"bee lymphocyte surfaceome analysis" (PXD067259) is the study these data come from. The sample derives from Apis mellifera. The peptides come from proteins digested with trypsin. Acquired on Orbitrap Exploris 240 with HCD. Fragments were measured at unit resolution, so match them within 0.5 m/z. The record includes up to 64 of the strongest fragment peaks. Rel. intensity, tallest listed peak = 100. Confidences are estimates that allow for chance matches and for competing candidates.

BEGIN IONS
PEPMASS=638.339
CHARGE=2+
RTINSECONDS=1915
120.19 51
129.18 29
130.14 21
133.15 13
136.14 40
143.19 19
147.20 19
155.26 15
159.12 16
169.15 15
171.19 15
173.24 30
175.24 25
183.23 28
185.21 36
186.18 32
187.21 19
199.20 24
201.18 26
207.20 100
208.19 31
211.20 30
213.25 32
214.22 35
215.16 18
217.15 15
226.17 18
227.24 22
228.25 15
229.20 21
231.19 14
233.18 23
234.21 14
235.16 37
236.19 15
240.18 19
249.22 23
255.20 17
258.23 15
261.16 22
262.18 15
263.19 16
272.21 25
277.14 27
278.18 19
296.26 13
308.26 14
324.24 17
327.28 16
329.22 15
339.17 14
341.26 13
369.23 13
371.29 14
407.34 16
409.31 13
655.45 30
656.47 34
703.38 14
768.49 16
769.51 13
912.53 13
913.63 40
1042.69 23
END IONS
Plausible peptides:
#1 SFEGSIGINVPR (0.99)
Mods: none; Theoretical neutral mass: 1274.6619 Da; Share of listed intensity explained: 24%; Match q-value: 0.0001; Species: Apis mellifera; Measured neutral mass: 1274.663 Da; Stretches of unproven order: S1-F2, G4-S5, G7-N9
Ions assigned:
- 120.19: imm(F)
- 175.24: y1
- 207.20: a2
- 217.15: b2-H2O
- 235.16: b2
- 255.20: y2-NH3
- 272.21: y2
- 371.29: y3
- 655.45: y6
- 768.49: y7
- 912.53: y9